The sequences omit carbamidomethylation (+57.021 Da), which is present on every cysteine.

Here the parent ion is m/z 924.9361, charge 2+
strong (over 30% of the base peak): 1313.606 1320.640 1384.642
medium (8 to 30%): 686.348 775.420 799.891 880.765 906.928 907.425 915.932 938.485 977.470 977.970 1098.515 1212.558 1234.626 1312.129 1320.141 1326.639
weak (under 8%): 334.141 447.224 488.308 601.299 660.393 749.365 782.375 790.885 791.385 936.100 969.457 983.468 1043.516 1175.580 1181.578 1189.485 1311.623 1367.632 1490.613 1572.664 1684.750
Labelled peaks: y4 at 488.308; y6 +TA at 660.393; y7 +D at 775.420; y8 +Y at 938.485; y9 +C at 1098.515; y10 +N at 1212.558; y11 +T at 1313.606; y12 +A at 1384.642; y13^2 +I at 749.365; y14^2 +T at 799.891; b10 at 1189.485; b13 +TAE at 1490.613; y14-18^2 at 790.885; y14-17^2 at 791.385; b3-18 at 334.141; b4-18 at 447.224; b14-17 at 1572.664; b15-18 at 1684.750; precursor-18^2 at 915.932
Assignment: YSTIATNCYDTAEVIK, 99%
Mods: only the fixed ones; Molecular formula: C80H125N19O29S; Calculated mass: 1847.8611 Da; Explained intensity: 47%; Backbone bonds with an ion: 11 of 15; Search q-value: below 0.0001; Protein: Uncharacterized protein (ACR79_03030, W8TTZ7); Taxon: Staphylococcus aureus

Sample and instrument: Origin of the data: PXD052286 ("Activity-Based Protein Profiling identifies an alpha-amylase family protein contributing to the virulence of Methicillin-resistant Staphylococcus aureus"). The biological source of the sample is Staphylococcus aureus. Experimental condition: strain: USA300 JE2; material: cells; medium: tryptic soy agar with 100 mM MgCl2; time: 24 h growth; extract: streptavidin enrichment of probe-labelled proteins. Proteins were cut into peptides with trypsin. The spectra come from LTQ Orbitrap, and fragmentation was by CID.